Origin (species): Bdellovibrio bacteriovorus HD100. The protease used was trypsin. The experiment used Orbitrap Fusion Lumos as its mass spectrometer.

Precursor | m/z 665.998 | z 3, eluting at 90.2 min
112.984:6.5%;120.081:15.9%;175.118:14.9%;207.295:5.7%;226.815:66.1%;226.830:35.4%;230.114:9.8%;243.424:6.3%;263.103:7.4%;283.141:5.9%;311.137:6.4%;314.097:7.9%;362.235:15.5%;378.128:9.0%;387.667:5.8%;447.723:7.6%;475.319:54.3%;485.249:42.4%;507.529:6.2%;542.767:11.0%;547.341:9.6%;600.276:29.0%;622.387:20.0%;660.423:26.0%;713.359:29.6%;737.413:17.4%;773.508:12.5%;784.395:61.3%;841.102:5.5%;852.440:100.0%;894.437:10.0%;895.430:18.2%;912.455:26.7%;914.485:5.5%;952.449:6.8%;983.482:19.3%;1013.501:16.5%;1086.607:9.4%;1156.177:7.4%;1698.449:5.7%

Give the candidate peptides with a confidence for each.
[+304.2071]-GIFDDMTQAIDFYR [confident]

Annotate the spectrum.
b5 = 852.44; y6 = 784.40; b2 = 475.32; y3 = 485.25; y5 = 713.36; y4 = 600.28; y7 = 912.46; b3 = 622.39; b6 = 983.48; y7-NH3 = 895.43; b4 = 737.41; y8 = 1013.50; Imm-F = 120.08; b1 = 362.24; y1 = 175.12; y7-H2O = 894.44; int. TQ = 230.11; int. FDD = 378.13; y7-H2O 2+ = 447.72; int. FD = 263.10; int. FY = 311.14; int. FY-CO = 283.14

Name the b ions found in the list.
b1, b2, b3, b4, b5 and b6.

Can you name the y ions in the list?
y1, y3, y4, y5, y6, y7 and y8.

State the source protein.
Type I restriction enzyme endonuclease subunit (hsdR, Q6MH63), residues 728 to 741.